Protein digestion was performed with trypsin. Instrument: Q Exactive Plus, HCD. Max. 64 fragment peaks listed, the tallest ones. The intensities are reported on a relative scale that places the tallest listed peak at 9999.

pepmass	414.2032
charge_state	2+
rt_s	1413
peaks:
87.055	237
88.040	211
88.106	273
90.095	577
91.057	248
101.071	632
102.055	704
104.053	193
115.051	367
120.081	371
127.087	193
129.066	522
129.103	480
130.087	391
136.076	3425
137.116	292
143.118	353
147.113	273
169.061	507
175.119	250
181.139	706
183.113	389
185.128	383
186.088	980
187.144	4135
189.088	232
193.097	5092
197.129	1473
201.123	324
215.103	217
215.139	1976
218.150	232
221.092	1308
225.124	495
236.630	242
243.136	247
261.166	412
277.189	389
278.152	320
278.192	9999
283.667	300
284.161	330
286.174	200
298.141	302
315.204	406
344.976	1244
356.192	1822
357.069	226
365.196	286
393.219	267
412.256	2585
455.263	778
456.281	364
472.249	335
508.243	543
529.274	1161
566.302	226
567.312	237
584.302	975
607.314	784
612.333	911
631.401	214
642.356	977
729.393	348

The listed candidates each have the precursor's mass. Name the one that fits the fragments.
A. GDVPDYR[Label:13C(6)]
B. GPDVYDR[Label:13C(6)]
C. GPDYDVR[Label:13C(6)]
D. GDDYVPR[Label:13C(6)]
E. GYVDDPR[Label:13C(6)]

GYVDDPR[Label:13C(6)], option E. Ion types: b and y; matched: 1 for A, 1 for B, 1 for C, 2 for D and 6 for E.

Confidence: confident, 99%
Peak assignments: 278.192 = y2, 193.097 = a2, 136.076 = imm Y, 221.092 = b2, 607.314 = y5, 181.139 = y1, 508.243 = y4, 261.166 = y2-NH3, 393.219 = y3, 215.103 = int. VD, 88.040 = imm D